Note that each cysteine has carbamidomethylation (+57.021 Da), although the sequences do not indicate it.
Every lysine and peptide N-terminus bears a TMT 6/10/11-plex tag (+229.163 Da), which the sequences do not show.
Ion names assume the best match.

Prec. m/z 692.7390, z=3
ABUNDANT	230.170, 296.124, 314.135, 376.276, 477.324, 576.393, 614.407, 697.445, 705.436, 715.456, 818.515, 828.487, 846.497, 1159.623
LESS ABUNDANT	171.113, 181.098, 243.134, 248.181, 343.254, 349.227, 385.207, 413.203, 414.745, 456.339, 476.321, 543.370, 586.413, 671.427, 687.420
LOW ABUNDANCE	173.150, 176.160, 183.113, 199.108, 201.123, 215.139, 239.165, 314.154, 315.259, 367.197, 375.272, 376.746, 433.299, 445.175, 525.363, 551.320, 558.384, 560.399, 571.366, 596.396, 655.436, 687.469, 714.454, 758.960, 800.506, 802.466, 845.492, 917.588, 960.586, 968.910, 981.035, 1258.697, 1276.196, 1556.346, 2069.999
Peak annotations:
internal-PT-CO: 171.113
internal-PT-H2O: 181.098
internal-LS-H2O: 183.113
internal-PT: 199.108
internal-LS: 201.123
internal-LE-CO: 215.139
intact tag: 230.170
y(2)(2+): 239.165
internal-LE: 243.134
internal-PTD-H2O: 296.124
internal-PTD: 314.135
a(1): 315.259
b(1): 343.254
y(1): 376.276
internal-PTDV: 413.203
internal-MPTD: 445.175
b(2): 456.339
y(2): 477.324
b(3)-H2O: 525.363
b(3): 543.370
y(3)-H2O: 558.384
y(3): 576.393
a(4): 586.413
b(4)-H2O: 596.396
b(4): 614.407
y(4)-H2O: 687.420
b(5)-H2O: 697.445
y(4): 705.436
b(5): 715.456
y(5)-H2O: 800.506
y(5): 818.515
b(6)-H2O: 828.487
b(6): 846.497
y(6): 917.588
b(9): 1159.623
b(10): 1258.697
Rank 1: LLSATMPTDVLEVTK (confidence 0.99)
Error: -0.1 ppm; Explained intensity: 90%; Protein match: Eukaryotic initiation factor 4A-II (EIF4A2, Q14240); Residues: 212-226; Organism: Homo sapiens; Cleavage: one end was not made by the enzyme

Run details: Sample origin: Homo sapiens. The proteins underwent trypsin digestion. Precursors were fragmented using HCD; instrument: Q Exactive.